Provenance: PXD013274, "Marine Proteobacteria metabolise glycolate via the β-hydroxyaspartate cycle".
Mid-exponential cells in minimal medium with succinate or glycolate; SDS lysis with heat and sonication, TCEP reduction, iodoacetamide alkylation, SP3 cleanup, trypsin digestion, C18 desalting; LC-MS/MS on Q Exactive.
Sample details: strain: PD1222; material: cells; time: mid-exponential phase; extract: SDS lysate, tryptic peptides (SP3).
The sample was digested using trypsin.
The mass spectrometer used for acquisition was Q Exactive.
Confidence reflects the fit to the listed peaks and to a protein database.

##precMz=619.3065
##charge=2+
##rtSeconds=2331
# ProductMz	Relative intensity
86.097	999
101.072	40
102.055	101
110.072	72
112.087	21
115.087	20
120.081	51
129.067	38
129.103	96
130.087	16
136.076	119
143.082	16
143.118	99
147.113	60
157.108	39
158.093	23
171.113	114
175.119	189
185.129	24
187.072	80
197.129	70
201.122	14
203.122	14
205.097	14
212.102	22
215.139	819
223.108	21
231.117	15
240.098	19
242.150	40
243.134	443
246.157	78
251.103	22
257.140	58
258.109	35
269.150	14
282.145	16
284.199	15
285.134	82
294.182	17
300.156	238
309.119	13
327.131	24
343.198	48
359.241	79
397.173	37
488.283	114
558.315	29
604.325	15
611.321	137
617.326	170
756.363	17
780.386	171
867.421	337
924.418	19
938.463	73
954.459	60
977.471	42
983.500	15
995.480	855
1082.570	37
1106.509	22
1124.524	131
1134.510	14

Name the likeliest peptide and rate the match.
LEGASYEEIAR, 99%

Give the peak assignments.
86.097: Imm-L/I; 101.072: int. GA-CO; 102.055: Imm-E; 112.087: Imm-R-NH3; 129.067: int. GA; 136.076: Imm-Y; 157.108: y1-H2O; 158.093: y1-NH3; 175.119: y1; 185.129: int. IA; 187.072: int. EG; 215.139: a2; 223.108: int. SY-CO; 240.098: int. EGA-H2O; 243.134: b2; 246.157: y2; 251.103: int. SY; 258.109: int. EGA; 282.145: b3-H2O; 300.156: b3; 359.241: y3; 488.283: y4; 617.326: y5; 780.386: y6; 867.421: y7; 938.463: y8; 977.471: y9-H2O; 995.480: y9; 1106.509: y10-H2O; 1124.524: y10

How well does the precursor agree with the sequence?
Calculated m/z 619.3066 implies an error of -0.1 ppm.

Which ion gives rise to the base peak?
The ion Imm-L/I gives the peak at m/z 86.097; it corresponds to the immonium ion of leucine or isoleucine.

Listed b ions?
b2 and b3.